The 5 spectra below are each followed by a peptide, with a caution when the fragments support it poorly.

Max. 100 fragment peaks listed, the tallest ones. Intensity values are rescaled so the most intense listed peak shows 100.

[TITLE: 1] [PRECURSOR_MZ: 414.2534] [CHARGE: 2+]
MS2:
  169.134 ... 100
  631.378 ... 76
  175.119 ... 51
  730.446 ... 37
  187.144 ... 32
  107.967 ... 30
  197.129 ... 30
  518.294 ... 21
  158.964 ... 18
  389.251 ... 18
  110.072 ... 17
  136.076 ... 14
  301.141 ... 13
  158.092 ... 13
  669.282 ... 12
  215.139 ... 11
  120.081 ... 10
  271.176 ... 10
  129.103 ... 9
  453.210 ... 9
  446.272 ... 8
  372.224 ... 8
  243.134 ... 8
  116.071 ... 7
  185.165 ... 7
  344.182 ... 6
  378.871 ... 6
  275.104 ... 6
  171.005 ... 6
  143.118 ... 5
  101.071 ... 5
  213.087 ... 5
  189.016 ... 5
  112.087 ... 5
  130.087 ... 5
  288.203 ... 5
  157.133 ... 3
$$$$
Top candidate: PVIETIR
ID confidence: 99%
Marked peaks:
169.134: a2
631.378: y5
175.119: y1
730.446: y6
187.144: internal TI-CO
197.129: b2
518.294: y4
389.251: y3
158.092: y1-NH3
215.139: internal TI
271.176: y2-NH3
372.224: y3-NH3
243.134: internal IE
344.182: internal IET
112.087: Imm-R-NH3
288.203: y2

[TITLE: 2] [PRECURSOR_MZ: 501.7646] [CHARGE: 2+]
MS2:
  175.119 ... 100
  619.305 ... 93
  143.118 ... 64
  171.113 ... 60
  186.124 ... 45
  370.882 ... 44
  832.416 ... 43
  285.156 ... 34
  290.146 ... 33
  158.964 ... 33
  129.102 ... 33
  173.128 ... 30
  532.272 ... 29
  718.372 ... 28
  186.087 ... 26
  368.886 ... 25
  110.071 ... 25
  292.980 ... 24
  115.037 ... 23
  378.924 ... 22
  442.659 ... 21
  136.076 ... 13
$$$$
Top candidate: LGNVLESDR
ID confidence: 95%
Marked peaks:
175.119: y1
619.305: y5
143.118: a2
171.113: b2
832.416: y7
285.156: b3
290.146: y2
718.372: y6

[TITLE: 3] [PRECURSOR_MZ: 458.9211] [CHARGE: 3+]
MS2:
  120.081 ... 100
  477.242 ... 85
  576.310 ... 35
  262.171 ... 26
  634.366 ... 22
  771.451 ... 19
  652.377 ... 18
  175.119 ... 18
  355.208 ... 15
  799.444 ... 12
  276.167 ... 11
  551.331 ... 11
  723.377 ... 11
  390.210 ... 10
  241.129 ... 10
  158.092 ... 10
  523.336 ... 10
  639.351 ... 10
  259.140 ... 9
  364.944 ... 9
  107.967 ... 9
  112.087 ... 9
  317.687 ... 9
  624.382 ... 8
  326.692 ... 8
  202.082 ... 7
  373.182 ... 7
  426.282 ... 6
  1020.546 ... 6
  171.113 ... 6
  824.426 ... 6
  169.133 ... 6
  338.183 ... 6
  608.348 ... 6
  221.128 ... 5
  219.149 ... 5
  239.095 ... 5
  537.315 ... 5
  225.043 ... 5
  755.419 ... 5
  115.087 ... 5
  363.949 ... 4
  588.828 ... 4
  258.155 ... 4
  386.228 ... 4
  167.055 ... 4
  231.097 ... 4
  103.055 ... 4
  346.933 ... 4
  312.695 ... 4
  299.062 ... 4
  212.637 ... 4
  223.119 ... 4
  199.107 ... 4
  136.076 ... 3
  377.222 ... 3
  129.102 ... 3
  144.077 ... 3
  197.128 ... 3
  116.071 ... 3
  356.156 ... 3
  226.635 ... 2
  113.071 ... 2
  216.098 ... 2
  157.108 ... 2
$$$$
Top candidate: RAPVVTFNTVDR
ID confidence: 90%
Marked peaks:
120.081: Imm-F
262.171: b5 2+
771.451: b7
175.119: y1
158.092: y1-NH3
523.336: b5
112.087: Imm-R-NH3
624.382: b6
386.228: b7 2+
312.695: b6 2+
212.637: b4 2+
377.222: b7-H2O 2+
157.108: y1-H2O

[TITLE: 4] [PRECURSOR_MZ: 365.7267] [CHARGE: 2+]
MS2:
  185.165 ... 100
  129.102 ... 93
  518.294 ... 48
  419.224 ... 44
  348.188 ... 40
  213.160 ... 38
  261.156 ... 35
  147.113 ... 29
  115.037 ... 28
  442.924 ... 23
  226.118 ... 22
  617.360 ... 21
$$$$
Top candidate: LVAVSNK
ID confidence: 70%
Lower-ranked matches: LVAVNSK 15%
Marked peaks for the leading candidate:
185.165: a2
129.102: y1-H2O
518.294: y5
348.188: y3
213.160: b2
261.156: y2
147.113: y1
617.360: y6

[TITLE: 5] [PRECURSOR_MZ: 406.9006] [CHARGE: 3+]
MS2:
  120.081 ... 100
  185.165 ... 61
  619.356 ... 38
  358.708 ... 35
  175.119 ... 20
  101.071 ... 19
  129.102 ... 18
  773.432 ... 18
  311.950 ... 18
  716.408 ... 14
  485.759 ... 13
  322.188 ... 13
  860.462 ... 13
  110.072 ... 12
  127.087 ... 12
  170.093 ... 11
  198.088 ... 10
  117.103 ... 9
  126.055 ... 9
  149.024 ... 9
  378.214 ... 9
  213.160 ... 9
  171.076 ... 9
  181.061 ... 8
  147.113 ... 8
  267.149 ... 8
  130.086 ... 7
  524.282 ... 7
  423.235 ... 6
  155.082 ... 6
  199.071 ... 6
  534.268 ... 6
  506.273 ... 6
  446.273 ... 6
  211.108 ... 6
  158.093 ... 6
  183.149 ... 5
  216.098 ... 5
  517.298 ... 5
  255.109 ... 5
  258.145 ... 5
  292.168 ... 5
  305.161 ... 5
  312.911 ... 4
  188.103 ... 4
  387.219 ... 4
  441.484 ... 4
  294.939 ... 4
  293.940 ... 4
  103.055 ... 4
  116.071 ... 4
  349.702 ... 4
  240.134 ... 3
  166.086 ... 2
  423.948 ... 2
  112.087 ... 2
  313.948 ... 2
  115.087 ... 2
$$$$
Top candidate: LVQSGPLTTFR
ID confidence: 80%
Marked peaks:
120.081: Imm-F
185.165: a2
619.356: y5-H2O
358.708: y6-H2O 2+
175.119: y1
101.071: Imm-Q
773.432: y7-H2O
716.408: y6-H2O
322.188: y2
860.462: y8-H2O
127.087: internal GP-CO
198.088: internal QS-H2O
213.160: b2
524.282: y4
423.235: y3
155.082: internal GP
506.273: y4-H2O
158.093: y1-NH3
216.098: internal QS
305.161: y2-NH3
188.103: internal QS-CO
387.219: y7-H2O 2+
112.087: Imm-R-NH3

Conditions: The peptides come from proteins digested with trypsin.